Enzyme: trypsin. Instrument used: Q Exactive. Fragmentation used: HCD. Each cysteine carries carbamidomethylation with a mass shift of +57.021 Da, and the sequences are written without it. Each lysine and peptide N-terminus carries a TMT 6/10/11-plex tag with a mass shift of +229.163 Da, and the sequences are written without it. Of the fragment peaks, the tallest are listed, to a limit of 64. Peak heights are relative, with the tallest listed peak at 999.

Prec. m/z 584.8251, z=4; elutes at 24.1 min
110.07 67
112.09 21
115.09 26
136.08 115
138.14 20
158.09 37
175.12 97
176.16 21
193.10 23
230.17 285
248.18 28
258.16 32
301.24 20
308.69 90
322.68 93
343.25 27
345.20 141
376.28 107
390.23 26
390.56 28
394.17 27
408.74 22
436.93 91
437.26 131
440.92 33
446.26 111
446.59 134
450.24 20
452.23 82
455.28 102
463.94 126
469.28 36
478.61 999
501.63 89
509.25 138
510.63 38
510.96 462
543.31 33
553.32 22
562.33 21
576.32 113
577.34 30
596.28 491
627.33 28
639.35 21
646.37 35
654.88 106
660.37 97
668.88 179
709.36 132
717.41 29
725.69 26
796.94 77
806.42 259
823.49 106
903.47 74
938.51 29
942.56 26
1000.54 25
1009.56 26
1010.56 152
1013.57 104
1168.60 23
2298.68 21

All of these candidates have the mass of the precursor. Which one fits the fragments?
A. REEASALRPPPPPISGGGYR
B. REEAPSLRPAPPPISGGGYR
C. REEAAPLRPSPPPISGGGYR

REEAPSLRPAPPPISGGGYR, labeled B. The counts of b and y ions that match are 16 for A, 19 for B and 16 for C.

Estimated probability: 99%
Peaks accounted for: 112.09 is R-NH3 immonium, 136.08 is Y immonium, 158.09 is y1-NH3, 175.12 is y1, 230.17 is intact tag, 258.16 is b2(2+), 322.68 is b3(2+), 390.23 is b8(3+), 390.56 is b8(3+)+i, 446.26 is b10(3+), 446.59 is b10(3+)+i, 450.24 is b6(2+), 452.23 is y4, 478.61 is b11(3+), 509.25 is y5, 510.96 is b12(3+), 543.31 is b13(3+), 576.32 is b8-NH3(2+), 596.28 is y6, 627.33 is b3-NH3, 660.37 is b10-NH3(2+), 668.88 is b10(2+), 709.36 is y7, 717.41 is b11(2+), 806.42 is y8, 903.47 is y9, 1000.54 is y10, 1168.60 is y12